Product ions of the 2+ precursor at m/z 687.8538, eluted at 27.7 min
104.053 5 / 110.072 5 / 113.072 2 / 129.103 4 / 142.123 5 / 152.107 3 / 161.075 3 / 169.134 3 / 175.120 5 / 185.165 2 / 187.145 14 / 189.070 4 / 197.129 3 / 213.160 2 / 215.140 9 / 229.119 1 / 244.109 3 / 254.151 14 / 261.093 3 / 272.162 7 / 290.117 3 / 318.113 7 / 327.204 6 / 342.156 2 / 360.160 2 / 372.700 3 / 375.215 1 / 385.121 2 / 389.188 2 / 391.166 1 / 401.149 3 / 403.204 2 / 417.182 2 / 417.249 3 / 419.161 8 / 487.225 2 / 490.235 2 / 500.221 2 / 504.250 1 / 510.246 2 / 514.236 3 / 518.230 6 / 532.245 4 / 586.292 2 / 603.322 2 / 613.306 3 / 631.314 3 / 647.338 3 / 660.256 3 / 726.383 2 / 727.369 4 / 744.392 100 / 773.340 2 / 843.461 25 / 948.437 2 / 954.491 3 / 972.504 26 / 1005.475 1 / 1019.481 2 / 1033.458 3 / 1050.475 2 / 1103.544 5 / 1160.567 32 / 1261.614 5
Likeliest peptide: LTGMEVPTELER [near certain]
PTMs: none
Chemical formula: C58H99N15O21S
Precursor mass error: +5.1 ppm
Matched intensity: 81%
Backbone bonds with an ion: 9 of 11
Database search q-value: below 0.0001
Protein's organism: Nitratidesulfovibrio vulgaris
Residues the ladder does not order: T8-E9, L10-E11
Identified fragments: {"imm M": 104.05, "int. GM-CO": 161.08, "y1": 175.12, "a2": 187.15, "int. GM": 189.07, "b2-H2O": 197.13, "b2": 215.14, "int. EV": 229.12, "b3-H2O": 254.15, "int. ME": 261.09, "b3": 272.16, "int. TGM": 290.12, "int. GME": 318.11, "int. MEV": 360.16, "y6++": 372.70, "b4": 403.20, "int. GMEV": 417.18, "y3": 417.25, "int. TGME": 419.16, "a5": 504.25, "b5-H2O": 514.24, "b5": 532.25, "a6": 603.32, "b6-H2O": 613.31, "b6": 631.31, "y5": 647.34, "y6-H2O": 726.38, "y6-NH3": 727.37, "y6": 744.39, "y7": 843.46, "y8-H2O": 954.49, "y8": 972.50, "y9": 1103.54, "y10": 1160.57, "y11": 1261.61}

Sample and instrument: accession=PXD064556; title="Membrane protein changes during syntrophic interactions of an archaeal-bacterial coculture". Organisms in this study: Nitratidesulfovibrio vulgaris str. Hildenborough and Methanococcus maripaludis S2. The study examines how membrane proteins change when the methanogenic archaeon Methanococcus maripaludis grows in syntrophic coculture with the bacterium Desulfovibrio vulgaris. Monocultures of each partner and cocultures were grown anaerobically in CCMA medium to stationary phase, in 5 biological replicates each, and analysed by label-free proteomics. Enzyme: trypsin. Acquisition: HCD on Orbitrap Exploris 480.